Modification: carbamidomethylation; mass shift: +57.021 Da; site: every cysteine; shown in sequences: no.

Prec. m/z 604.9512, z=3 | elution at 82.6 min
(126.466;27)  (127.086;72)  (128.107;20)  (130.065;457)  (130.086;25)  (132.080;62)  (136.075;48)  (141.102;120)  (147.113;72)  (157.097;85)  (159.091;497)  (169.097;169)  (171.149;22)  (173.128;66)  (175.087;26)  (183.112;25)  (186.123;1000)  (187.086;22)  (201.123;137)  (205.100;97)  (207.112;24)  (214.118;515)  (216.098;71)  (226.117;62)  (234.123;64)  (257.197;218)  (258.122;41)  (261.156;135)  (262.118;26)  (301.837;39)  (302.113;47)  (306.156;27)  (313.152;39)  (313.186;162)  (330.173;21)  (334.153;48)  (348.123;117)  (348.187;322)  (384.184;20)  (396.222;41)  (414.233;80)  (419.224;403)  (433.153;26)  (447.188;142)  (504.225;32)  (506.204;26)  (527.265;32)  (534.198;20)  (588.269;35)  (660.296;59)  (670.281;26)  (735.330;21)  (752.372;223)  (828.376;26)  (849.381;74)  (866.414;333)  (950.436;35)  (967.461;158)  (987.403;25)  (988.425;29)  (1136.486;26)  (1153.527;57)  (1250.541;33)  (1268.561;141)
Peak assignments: y1 +K 147.113; y2 +N 261.156; y3 +S 348.187; y4 +A 419.224; y6 +FW 752.372; y7 +N 866.414; y8 +T 967.461; y10 +DW 1268.561; b2 +NV 214.118; b3 +V 313.186; b4 +T 414.233; b6 +MD 660.296; y1-NH3 130.086; y3-H2O 330.173; y7-NH3 849.381; y8-NH3 950.436; b4-H2O 396.222; b5-H2O 527.265; b7-H2O 828.376; a2 186.123; internal VT-CO 173.128; internal VT-H2O 183.112; internal VT 201.123; internal TN 216.098; internal NF-CO 234.123; internal WA 258.122; internal NF 262.118; internal DW 302.113; internal FW 334.153; internal TMD 348.123; internal MDW 433.153; internal VTMD 447.188; internal TMDW 534.198; immonium W 159.091
Potential peptides:
- NVVTMDWTNFWASNK (0.99)
Chemical formula: C82H117N21O24S; Protein: glutamate--tRNA ligase (SMACR_05130, A0A8S8ZMM9); Neutral mass: 1811.832 Da; Order not shown by the fragments: N1-V2, F10-W11

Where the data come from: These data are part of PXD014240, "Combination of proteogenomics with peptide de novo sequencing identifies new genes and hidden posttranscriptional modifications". The biological material was derived from Sordaria macrospora. Experimental condition: strain: R19027 (wild type); genotype: wild type; genome: PRJNA391581; material: mycelium; time: 7 days; medium: BMM liquid medium; method: trypsin digestion, pH 8. The protease used was trypsin.